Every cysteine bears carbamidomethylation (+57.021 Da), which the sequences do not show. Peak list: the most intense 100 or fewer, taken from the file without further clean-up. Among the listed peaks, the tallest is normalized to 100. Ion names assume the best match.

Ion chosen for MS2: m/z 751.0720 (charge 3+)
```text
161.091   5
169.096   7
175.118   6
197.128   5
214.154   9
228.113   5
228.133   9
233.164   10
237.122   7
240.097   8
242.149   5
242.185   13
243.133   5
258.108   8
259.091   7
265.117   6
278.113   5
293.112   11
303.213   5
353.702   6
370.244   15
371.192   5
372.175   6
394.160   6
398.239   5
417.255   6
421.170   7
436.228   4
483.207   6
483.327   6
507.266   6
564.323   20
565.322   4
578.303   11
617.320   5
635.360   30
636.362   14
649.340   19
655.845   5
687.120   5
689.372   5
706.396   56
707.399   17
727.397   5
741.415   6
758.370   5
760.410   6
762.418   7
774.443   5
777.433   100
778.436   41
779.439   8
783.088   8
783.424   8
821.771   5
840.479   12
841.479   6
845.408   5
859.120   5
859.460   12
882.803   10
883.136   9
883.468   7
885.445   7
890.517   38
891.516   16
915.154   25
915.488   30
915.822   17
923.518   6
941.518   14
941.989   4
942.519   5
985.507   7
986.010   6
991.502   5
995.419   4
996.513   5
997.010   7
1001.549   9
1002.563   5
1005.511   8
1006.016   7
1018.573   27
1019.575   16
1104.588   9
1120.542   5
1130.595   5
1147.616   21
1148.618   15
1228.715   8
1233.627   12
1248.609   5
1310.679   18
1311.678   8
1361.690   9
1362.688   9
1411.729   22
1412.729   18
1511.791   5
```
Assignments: [(303.213, "y2"), (417.255, "y3"), (564.323, "y4"), (635.360, "y5"), (706.396, "y6"), (353.702, "y6²⁺"), (777.433, "y7"), (890.517, "y8"), (1018.573, "y9"), (1147.616, "y10"), (1310.679, "y11"), (655.845, "y11²⁺"), (1411.729, "y12"), (1005.511, "y17²⁺"), (242.185, "b2"), (370.244, "b3"), (483.327, "b4"), (741.415, "b6"), (840.479, "b7"), (941.518, "b8"), (1104.588, "b9"), (1233.627, "b10"), (617.320, "b10²⁺"), (1361.690, "b11"), (689.372, "y6-NH3"), (760.410, "y7-NH3"), (1001.549, "y9-NH3"), (1130.595, "y10-NH3"), (996.513, "y17-H2O²⁺"), (997.010, "y17-NH3²⁺"), (233.164, "b4-H2O²⁺"), (923.518, "b8-H2O"), (214.154, "QL-CO internal"), (237.122, "TY-CO internal"), (240.097, "EQ-H2O internal"), (242.149, "QL internal"), (243.133, "LE internal"), (258.108, "EQ internal"), (259.091, "EE internal"), (265.117, "TY internal"), (293.112, "YE internal"), (371.192, "QLE internal"), (372.175, "LEE internal"), (394.160, "TYE internal"), (421.170, "YEQ internal"), (565.322, "y4 M+1"), (636.362, "y5 M+1"), (707.399, "y6 M+1"), (778.436, "y7 M+1"), (779.439, "y7 M+2"), (841.479, "b7 M+1"), (891.516, "y8 M+1"), (942.519, "b8 M+1"), (1006.016, "y17²⁺ M+1"), (1019.575, "y9 M+1"), (1148.618, "y10 M+1"), (1311.678, "y11 M+1"), (1362.688, "b11 M+1"), (1412.729, "y12 M+1")]
Possible identities:
#1 IKQLEEVTYEQIAAAFNRK (prob. 99%)
Modifications: none | Chemical formula: C101H163N27O31 | Theoretical neutral mass: 2250.2008 Da | Mass error: -3.0 ppm | Protein: Cytoplasmic peptidoglycan synthetase domain protein (Fjoh_0414, A5FMW6) | Residues: 387-405 | Organism: Flavobacterium johnsoniae | Observed mass: 2250.194 Da

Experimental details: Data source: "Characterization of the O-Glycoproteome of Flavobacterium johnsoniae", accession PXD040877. Sample source (organism): Flavobacterium johnsoniae UW101. The sample: strain: UW101; extract: SDS-PAGE gel bands, trypsin digest. The enzyme used for digestion was trypsin. The instrument was Orbitrap Fusion Lumos.